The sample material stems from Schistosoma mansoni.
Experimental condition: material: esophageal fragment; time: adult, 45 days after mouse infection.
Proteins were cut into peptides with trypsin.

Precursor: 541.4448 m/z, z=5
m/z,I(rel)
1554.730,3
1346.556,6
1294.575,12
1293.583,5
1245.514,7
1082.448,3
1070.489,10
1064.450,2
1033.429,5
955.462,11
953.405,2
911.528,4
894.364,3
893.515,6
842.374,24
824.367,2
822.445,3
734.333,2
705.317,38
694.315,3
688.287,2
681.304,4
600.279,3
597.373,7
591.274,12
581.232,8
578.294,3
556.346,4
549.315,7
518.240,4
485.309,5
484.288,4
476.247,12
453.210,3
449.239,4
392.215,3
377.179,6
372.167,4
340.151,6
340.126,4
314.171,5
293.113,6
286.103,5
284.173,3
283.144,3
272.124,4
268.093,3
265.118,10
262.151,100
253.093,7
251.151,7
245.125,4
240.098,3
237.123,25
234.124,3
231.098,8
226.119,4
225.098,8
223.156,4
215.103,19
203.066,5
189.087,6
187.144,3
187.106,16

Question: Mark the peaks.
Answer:
ion	m/z
y2 +SR	262.151
y3 +D	377.179
y4 +V	476.247
y5 +D	591.274
y6 +N	705.317
y7 +H	842.374
y8 +I	955.462
y9 +D	1070.489
y11 +SH	1294.575
y13 +FI	1554.730
b2 +VD	215.103
y2-17	245.125
y6-17	688.287
y7-18	824.367
a2	187.106
ST internal	189.087
DS internal	203.066
IH-28 internal	223.156
SH internal	225.098
TY-28 internal	237.123
IH internal	251.151
HD internal	253.093
TY internal	265.118
YE internal	293.113
SHD internal	340.126
SHF internal	372.167
ISHD internal	453.210

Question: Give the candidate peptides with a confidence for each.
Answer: VDSTTYEESHFISHDIHNDVDSR
Probability correct: 99%
Lower-ranked matches: none in contention

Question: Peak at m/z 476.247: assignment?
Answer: The ion y4 accounts for m/z 476.247: the last 4 residues (VDSR), charge 1+.

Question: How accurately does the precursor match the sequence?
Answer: Theoretical m/z = 541.4442, thus error = +1.2 ppm.

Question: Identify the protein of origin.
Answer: Erythrocyte membrane protein, putative (A0A5K4F7L8), residues 1624 to 1646.